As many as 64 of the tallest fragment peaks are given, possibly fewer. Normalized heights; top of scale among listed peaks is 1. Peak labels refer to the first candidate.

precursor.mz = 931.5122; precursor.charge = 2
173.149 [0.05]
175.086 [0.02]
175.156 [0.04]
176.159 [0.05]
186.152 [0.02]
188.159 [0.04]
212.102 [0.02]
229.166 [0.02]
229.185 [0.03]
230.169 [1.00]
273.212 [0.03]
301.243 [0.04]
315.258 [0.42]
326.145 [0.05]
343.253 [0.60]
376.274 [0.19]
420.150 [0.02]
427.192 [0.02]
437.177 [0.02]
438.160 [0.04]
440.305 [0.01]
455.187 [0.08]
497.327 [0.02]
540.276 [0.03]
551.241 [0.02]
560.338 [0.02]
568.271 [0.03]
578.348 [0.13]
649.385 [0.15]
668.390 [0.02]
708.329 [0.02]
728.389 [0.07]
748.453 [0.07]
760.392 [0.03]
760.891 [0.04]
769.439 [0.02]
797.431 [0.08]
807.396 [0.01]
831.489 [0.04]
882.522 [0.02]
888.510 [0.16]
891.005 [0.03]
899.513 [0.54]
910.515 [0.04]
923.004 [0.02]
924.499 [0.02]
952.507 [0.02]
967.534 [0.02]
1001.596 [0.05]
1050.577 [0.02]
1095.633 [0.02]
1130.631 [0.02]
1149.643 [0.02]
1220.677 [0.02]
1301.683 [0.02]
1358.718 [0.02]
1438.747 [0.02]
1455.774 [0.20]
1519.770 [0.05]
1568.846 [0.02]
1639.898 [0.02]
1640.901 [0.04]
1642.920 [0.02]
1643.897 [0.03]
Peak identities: y1 (376.274), y2 (578.348), y3 (649.385), y4 (748.453), y6 (952.507), y12 (1519.770), y12^2+ (760.392), b1 (343.253), b2 (440.305), b3 (497.327), b5 (668.390), b6 (797.431), b7 (910.515), b8 (967.534), y2-H2O (560.338), y5-CH4SO (831.489), y6-CH4SO (888.510), y7-CH4SO (1001.596), y8-CH4SO (1130.631), y11-CH4SO (1358.718), y12-CH4SO (1455.774), y12-CH4SO^2+ (728.389), b9-CH4SO (1050.577), b10-CH4SO (1149.643), b11-CH4SO (1220.677), a1 (315.258), a6 (769.439), a7 (882.522), p-CH4SO^2+ (899.513), p-NH3^2+ (923.004), int(PGG) (212.102), int(PGGN) (326.145), int(PGGNE) (455.187), int(PGGNEI) (568.271), whole tag (230.169), y12^2+ 13C (760.891)
Candidates, best first:
#1 [+229.1629]-LPGGNEIGM[+15.9949]VAW[+15.9949]K[+229.1629] (0.90)
Calculated mass: 1861.0174 Da
Explained intensity: 85%
Cleavages seen: 11 of 12
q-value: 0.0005
From protein: Acetyl-CoA carboxylase 1 (Acaca, Q5SWU9)
Location: 1650-1662
Neutral mass: 1861.010 Da
Order taken from the database: G4-N5

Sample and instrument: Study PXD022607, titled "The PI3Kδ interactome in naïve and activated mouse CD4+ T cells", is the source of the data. Species of origin: Mus musculus. Recorded for this sample: material: CD4+ T cell blasts; extract: streptavidin affinity purification; mixed: p110δ-AviTag vs control pull-down, unstimulated vs TCR-stimulated. enzyme=trypsin. Acquisition details: instrument Q Exactive Plus, fragmentation HCD.